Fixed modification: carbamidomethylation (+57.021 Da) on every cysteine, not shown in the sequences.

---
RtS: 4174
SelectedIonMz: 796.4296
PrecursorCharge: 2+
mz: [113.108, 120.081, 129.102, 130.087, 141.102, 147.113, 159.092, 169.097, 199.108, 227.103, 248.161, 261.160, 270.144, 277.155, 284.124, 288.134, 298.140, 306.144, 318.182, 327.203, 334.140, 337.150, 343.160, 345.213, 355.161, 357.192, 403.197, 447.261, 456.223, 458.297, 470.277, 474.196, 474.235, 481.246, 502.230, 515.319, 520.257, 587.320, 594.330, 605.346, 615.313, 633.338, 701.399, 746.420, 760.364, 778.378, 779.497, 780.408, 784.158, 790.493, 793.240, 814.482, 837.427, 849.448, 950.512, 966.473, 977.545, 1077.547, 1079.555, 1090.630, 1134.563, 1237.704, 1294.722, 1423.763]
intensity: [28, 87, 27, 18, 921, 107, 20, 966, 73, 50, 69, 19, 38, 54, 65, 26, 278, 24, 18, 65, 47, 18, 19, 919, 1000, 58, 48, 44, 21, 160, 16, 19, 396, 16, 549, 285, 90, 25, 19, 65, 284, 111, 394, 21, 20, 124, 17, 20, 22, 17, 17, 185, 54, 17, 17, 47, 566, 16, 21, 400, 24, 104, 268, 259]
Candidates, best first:
#1 (+26)-AAEGFIYIWGLPTK [good]
Precursor error: +0.0 ppm
Bonds covered: 12 of 13
From protein: Argininosuccinate synthase (argG, P77973)
Species: Synechocystis sp.
Ion assignments: Imm-F = 120.081, y1-H2O = 129.102, y1-NH3 = 130.087, a2 = 141.102, y1 = 147.113, Imm-W = 159.092, b2 = 169.097, internal PT = 199.108, y2 = 248.161, internal FI = 261.160, a3 = 270.144, internal IY = 277.155, b3 = 298.140, internal GFI = 318.182, y3-H2O = 327.203, internal EGF = 334.140, b4-H2O = 337.150, y3 = 345.213, b4 = 355.161, internal IWG = 357.192, y4 = 458.297, internal IWGL = 470.277, a5 = 474.235, internal GFIY = 481.246, b5 = 502.230, y5 = 515.319, internal YIWG = 520.257, a6 = 587.320, b6 = 615.313, y6 = 701.399, b7-H2O = 760.364, b7 = 778.378, y7 = 814.482, y8 = 977.545, b9 = 1077.547, y9 = 1090.630, b10 = 1134.563, y10 = 1237.704, y11 = 1294.722, y12 = 1423.763

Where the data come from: The sample originates from Synechocystis sp. PCC 6803 substr. GT-I. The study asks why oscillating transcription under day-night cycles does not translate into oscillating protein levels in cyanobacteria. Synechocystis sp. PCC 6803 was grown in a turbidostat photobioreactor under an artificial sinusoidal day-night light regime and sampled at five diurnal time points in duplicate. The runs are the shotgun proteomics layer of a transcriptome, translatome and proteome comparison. Digestion protease: trypsin. Acquisition: HCD on Q Exactive HF.